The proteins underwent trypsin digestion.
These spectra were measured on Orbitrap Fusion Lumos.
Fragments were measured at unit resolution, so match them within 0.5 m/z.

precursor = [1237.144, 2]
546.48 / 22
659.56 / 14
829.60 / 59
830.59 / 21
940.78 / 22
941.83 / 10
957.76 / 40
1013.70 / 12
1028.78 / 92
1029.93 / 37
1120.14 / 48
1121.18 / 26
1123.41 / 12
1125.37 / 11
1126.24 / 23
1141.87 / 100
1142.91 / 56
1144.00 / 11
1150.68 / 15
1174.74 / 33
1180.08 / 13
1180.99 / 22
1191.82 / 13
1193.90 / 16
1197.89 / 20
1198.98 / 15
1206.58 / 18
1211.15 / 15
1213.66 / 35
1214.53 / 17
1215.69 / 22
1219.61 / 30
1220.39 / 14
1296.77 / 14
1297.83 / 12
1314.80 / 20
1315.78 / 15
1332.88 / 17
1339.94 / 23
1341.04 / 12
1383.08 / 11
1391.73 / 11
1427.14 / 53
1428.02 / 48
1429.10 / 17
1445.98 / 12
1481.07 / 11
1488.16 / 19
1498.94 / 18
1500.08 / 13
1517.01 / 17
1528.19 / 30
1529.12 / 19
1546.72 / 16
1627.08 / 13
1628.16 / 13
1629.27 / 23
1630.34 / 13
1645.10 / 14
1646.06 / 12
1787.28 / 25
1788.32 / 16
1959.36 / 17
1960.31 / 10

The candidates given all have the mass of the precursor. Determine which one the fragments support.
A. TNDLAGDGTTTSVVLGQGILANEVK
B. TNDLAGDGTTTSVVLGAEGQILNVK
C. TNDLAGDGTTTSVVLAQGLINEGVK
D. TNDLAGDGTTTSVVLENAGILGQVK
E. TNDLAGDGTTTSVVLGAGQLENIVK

The answer is C.

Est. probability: 0.99
Marked peaks: [(1141.87, "y11"), (1028.78, "y10"), (829.60, "y8"), (1142.91, "y11 iso1"), (1427.14, "y14"), (1428.02, "y14 iso1"), (957.76, "y9"), (1029.93, "y10 iso1"), (1528.19, "y15"), (1787.28, "y18"), (1339.94, "y13"), (1629.27, "y16"), (940.78, "y9-NH3"), (1215.69, "b13-H2O"), (546.48, "y5"), (830.59, "y8 iso1"), (1314.80, "b14-H2O"), (1529.12, "y15 iso1"), (1498.94, "b16-H2O"), (1959.36, "y20"), (1517.01, "b16"), (1332.88, "b14"), (1788.32, "y18 iso1"), (659.56, "y6"), (1645.10, "b17"), (1500.08, "b16-H2O iso1"), (1630.34, "y16 iso1"), (1627.08, "b17-H2O"), (1628.16, "b17-H2O iso1"), (1341.04, "y13 iso1"), (1646.06, "b17 iso1"), (1445.98, "b15"), (941.83, "y9-NH3 iso1"), (1960.31, "y20 iso1")]